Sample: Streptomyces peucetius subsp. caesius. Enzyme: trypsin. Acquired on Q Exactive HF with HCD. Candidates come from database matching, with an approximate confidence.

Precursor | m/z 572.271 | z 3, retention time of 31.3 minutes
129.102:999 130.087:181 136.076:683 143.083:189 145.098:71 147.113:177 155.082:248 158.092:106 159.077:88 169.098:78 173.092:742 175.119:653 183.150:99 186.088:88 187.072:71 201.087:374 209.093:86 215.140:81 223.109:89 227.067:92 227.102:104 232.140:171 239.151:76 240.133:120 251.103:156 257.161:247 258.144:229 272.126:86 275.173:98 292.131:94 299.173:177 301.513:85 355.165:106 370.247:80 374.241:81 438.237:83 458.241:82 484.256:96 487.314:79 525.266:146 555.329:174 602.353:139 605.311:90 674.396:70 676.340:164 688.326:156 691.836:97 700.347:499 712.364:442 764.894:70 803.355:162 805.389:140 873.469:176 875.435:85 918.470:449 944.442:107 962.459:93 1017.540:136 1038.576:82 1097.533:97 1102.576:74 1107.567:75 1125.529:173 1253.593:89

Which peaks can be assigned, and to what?
m/z 129.102: y1-H2O
m/z 173.092: a2
m/z 136.076: immonium Y
m/z 700.347: y11(2+)
m/z 712.364: int. PRETLD
m/z 201.087: b2
m/z 257.161: y2-H2O
m/z 258.144: y2-NH3
m/z 130.087: y1-NH3
m/z 147.113: y1
m/z 803.355: y6
m/z 688.326: y5
m/z 525.266: y4
m/z 275.173: y2
m/z 691.836: y11-NH3(2+)
m/z 484.256: int. PRET
m/z 438.237: y3

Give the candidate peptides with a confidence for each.
AEDPRETLDYSYQK (99%)